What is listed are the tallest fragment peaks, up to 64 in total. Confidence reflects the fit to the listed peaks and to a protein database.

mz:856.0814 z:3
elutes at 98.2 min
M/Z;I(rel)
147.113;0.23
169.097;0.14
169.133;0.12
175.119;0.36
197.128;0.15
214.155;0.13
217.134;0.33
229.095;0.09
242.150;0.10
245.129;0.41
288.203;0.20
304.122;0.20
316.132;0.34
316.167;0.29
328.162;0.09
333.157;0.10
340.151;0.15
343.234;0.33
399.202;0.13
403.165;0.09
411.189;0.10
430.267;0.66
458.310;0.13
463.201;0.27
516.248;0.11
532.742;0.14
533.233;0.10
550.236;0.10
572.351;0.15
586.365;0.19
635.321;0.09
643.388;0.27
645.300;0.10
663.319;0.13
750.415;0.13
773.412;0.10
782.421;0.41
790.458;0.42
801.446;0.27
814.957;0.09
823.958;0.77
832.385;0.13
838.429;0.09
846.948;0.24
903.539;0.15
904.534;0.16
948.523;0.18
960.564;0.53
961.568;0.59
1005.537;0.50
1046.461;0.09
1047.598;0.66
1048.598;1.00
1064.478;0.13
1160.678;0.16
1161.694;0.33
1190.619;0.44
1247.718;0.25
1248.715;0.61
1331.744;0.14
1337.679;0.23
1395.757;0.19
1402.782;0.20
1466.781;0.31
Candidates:
- QIDASSFTMTFFGQGFSQGVSPVK	0.90
Modifications: none; Calculated mass: 2565.2210 Da; Error: +0.5 ppm
Assigned peaks:
430.267,y4
1005.537,y10
1190.619,y12
343.234,y3
801.446,y8
1337.679,y13
147.113,y1
948.523,y9
340.151,b3-NH3
1064.478,b10-H2O
832.385,b8-H2O
214.155,a2
411.189,b4-NH3
242.150,b2
333.157,internal FGQ
Apparently also in the isolation window: FPAM(+15.99)SLSGLFANAVLR, 2+, precursor 855.46. Ions: y1 175.119, b2 245.129, y2 288.203, b3 316.167, y4 458.310, b4 463.201, b5 550.236, y5 572.351, y6 643.388, b6 663.319, y7 790.458, y8 903.539, y9 960.564, y10 1047.598, y11 1160.678, y12 1247.718

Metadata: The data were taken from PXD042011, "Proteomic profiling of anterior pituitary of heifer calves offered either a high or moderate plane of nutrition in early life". Organism: Bos taurus. Conditions of this sample: material: anterior pituitary; time: 21 weeks of age. For digestion, trypsin was used. Spectra from Q Exactive HF, fragmentation method HCD.